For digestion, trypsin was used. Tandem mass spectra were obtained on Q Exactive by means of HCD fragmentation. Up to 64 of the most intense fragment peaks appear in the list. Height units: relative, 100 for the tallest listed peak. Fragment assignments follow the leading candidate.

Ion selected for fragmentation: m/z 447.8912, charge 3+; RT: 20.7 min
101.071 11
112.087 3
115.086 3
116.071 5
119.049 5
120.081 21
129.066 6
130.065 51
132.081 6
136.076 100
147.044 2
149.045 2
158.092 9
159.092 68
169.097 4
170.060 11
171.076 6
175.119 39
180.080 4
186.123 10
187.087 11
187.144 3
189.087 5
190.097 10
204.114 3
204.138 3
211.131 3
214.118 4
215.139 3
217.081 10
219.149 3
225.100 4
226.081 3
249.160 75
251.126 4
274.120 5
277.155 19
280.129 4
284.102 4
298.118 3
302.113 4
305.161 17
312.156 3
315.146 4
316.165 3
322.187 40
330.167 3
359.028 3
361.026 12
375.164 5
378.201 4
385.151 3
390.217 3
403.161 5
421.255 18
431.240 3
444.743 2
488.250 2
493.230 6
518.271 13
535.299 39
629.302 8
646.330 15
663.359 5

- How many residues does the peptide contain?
  Peptide length = 10 residues.

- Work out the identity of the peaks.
  136.076 imm(Y)
249.160 a2
159.092 imm(W)
322.187 y2
175.119 y1
535.299 y4
120.081 imm(F)
277.155 b2
421.255 y3
305.161 y2-17
646.330 y5-17
518.271 y4-17
101.071 imm(Q)
217.081 TD internal
186.123 NV-28 internal
158.092 y1-17
493.230 b4
663.359 y5
403.161 TDW internal
274.120 DW-28 internal
189.087 TD-28 internal
315.146 WQ internal
302.113 DW internal
378.201 b3
214.118 NV internal
385.151 TDW-18 internal
330.167 ITD internal
187.144 IT-28 internal
215.139 IT internal
112.087 imm(R-17)
312.156 ITD-18 internal
211.131 y3^2+

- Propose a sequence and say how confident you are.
  YITDWQNVFR (confidence 99%)

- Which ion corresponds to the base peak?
  The peak at m/z 136.076 comes from imm(Y), that is, the immonium ion of tyrosine.

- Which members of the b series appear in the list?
  b2, b3 and b4.

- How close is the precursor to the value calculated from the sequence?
  The computed m/z is 447.8911; the error is therefore +0.3 ppm.

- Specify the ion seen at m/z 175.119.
  m/z 175.119 is labelled y1, which refers to the last residue (R), charge 1+.